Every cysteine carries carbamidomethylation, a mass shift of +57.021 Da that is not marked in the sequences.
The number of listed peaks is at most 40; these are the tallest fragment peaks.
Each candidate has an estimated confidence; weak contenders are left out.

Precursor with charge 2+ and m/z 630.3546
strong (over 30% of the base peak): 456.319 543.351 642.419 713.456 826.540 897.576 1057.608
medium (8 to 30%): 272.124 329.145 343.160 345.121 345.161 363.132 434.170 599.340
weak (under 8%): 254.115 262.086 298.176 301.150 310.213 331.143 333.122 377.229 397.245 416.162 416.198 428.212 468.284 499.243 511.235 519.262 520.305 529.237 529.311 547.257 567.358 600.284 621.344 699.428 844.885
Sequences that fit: {"TTCALAVSPLVK": 0.99}
Precursor mass error: -0.7 ppm; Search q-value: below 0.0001; Source protein: Transcriptional regulator, AraC family (MXAN_2216, Q1DA86); Protein positions: 99-110; Species: Myxococcus xanthus; Measured neutral mass: 1258.695 Da; Stretches of unproven order: P9-K12
Fragment assignments:
262.086 internal TC
298.176 internal SPL
310.213 internal PLV
333.122 internal TCA
345.121 b3-H2O
345.161 internal CAL
363.132 b3
397.245 internal VSPL
416.162 b4-H2O
416.198 internal CALA
434.170 b4
456.319 y4
519.262 a5
520.305 y10-H2O^2
529.311 y10^2
543.351 y5
547.257 b5
600.284 b6-H2O
621.344 precursor-H2O^2
642.419 y6
713.456 y7
826.540 y8
897.576 y9
1057.608 y10

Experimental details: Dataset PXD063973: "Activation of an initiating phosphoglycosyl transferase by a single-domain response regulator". Organism: Myxococcus xanthus DK 1622. Digestion of the proteins employed trypsin. Peptides were fragmented with HCD and the spectra were recorded on Orbitrap Exploris 480.